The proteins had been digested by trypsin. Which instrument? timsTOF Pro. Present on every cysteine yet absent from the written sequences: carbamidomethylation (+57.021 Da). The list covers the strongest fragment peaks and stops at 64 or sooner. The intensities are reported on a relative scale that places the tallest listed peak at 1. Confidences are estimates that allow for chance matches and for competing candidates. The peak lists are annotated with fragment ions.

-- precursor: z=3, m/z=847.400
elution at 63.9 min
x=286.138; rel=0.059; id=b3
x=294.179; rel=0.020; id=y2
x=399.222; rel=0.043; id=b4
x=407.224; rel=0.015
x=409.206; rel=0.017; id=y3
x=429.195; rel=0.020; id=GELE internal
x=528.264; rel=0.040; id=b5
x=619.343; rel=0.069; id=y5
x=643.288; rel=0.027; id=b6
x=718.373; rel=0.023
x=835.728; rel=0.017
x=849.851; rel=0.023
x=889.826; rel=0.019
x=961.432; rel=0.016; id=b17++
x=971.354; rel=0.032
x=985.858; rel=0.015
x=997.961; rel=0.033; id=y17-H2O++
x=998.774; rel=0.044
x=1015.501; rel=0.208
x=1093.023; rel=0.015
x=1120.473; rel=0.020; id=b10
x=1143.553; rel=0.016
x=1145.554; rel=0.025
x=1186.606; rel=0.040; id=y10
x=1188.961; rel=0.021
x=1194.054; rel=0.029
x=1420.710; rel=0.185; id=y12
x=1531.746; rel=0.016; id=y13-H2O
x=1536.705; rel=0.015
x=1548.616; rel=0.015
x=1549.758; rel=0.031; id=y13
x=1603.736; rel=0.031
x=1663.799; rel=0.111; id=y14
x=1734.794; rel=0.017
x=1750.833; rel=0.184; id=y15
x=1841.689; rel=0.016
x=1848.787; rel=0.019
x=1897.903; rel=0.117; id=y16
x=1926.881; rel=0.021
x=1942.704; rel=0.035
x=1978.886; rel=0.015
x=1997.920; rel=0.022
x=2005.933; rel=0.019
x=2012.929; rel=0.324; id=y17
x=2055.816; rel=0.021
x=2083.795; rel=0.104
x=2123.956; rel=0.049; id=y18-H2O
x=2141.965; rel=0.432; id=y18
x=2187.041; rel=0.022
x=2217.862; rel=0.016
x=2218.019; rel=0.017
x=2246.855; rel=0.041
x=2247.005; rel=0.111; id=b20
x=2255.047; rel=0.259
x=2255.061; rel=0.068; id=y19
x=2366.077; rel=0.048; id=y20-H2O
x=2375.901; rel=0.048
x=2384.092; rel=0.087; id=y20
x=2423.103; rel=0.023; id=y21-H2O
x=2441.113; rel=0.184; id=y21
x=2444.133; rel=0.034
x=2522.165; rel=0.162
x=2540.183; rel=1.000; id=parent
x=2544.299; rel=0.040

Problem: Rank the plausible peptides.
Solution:
* VGELEDFSNEPHSLHTEPIDFK	99%

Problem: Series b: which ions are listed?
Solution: b3, b4, b5, b6, b10, b17 and b20.

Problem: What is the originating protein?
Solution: Complement component 6, duplicate 2 (LOC116034818, A0A8D0AK54, Sander lucioperca), residues 245 to 266.

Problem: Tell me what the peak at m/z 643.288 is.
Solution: You are looking at b6 at m/z 643.288, which corresponds to the first 6 residues (VGELED), charge 1+.